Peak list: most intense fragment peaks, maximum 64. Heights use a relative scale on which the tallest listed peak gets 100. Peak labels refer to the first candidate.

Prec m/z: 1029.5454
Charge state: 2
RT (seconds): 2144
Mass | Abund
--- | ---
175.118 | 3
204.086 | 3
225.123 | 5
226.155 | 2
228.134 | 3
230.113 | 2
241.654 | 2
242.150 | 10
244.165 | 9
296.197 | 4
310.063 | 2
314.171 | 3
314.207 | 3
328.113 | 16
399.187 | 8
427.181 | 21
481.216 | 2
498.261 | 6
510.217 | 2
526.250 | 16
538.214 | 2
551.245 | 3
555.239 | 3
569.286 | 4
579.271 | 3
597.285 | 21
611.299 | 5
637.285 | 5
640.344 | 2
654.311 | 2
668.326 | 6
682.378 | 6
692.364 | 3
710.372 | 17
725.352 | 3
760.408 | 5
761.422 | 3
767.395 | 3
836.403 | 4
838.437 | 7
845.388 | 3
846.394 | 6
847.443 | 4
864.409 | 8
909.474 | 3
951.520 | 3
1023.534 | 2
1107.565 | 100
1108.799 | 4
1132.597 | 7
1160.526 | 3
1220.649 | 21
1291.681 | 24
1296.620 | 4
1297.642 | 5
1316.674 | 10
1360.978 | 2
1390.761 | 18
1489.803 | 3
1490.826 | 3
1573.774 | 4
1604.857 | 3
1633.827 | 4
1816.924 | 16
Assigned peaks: 225.12 (b2-NH3), 226.16 (y2-H2O), 242.15 (b2), 244.17 (y2), 314.17 (internal-DVV), 328.11 (internal-PDD), 427.18 (internal-PDDV), 526.25 (internal-PDDVV), 551.25 (b5-H2O), 597.29 (internal-PDDVVA), 668.33 (b6), 760.41 (y8), 767.40 (b7), 838.44 (b8), 847.44 (y9), 951.52 (b9), 1107.57 (y11), 1220.65 (y12), 1291.68 (y13), 1390.76 (y14), 1489.80 (y15), 1604.86 (y16), 1816.92 (y18)
Best hit: IQPDDVVALPYSSGTTGLPK (99%)
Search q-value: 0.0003
Neutral mass: 2057.076 Da

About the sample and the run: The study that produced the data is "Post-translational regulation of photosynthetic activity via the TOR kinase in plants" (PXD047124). Taxonomy: Nicotiana benthamiana. The study asks how TOR kinase regulates the chloroplast ppGpp synthase RSH3. Proteomic runs in Nicotiana benthamiana leaves test proximity labelling of proteins by TurboID-LST8 against a TurboID-YFP control (with or without co-expressed RSH3-GFP, 30 min or 2 h biotin). They also map phosphosites on immunoprecipitated RSH3 N-terminal region-GFP after TOR inhibition with AZD-8055 or a mock control. Sample details: material: leaf; treatment: biotin labelling; time: 2 h; extract: streptavidin enrichment of biotinylated proteins. The proteins underwent trypsin digestion. Which instrument and fragmentation? Q Exactive and HCD.